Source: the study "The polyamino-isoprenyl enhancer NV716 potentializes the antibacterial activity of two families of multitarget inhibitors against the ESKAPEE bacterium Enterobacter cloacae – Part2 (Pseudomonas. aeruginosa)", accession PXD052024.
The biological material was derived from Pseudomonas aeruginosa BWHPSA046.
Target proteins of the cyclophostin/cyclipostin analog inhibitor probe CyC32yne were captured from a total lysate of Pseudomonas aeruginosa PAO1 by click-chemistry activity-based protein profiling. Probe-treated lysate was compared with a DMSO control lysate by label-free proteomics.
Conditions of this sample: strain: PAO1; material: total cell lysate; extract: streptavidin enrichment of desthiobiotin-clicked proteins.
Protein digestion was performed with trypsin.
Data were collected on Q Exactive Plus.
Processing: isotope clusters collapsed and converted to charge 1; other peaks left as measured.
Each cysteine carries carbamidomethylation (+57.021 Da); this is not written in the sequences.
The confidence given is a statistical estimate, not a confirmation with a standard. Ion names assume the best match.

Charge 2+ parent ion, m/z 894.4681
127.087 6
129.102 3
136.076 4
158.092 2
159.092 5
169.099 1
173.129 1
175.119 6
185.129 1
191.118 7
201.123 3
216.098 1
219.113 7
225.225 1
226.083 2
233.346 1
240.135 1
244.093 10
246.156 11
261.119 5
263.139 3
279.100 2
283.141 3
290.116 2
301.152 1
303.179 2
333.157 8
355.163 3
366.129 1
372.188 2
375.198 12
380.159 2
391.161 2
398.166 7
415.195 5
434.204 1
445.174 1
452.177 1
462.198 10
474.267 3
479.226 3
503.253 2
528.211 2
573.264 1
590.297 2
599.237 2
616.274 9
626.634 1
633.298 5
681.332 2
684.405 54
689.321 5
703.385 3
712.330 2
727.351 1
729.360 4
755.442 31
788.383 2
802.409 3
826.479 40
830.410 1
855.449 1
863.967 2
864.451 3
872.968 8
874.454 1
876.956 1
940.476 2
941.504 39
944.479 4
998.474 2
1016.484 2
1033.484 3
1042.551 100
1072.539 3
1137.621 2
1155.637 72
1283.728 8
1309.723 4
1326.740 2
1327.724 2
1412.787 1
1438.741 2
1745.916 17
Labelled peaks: 175.119 y(1); 246.156 y(2); 375.198 y(3); 474.267 y(4); 684.405 y(6); 755.442 y(7); 826.479 y(8); 941.504 y(9); 1042.551 y(10); 1155.637 y(11); 1326.740 y(12); 219.113 b(2); 333.157 b(3); 462.198 b(4); 633.298 b(5); 158.092 y(1)-NH3; 1137.621 y(11)-H2O; 1309.723 y(12)-NH3; 1438.741 y(13)-NH3; 445.174 b(4)-NH3; 616.274 b(5)-NH3; 729.360 b(6)-NH3; 830.410 b(7)-NH3; 191.118 a(2); 434.204 a(4); 216.098 int(NE-CO); 226.083 int(NE-H2O); 240.135 int(AAP); 244.093 int(NE); 283.141 int(EK(+43.01)-H2O); 301.152 int(EK(+43.01)); 355.163 int(DAAP); 391.161 int(FNE); 415.195 int(NEK(+43.01))
Assignment: AFNEK(+43.01)LTDAAPLVEAR
Confidence: strong
Precursor error: +0.2 ppm
Organism: Pseudomonas aeruginosa
Precursor neutral mass: 1786.922 Da
Order not fixed by the main ion series: A1-F2, P11-L12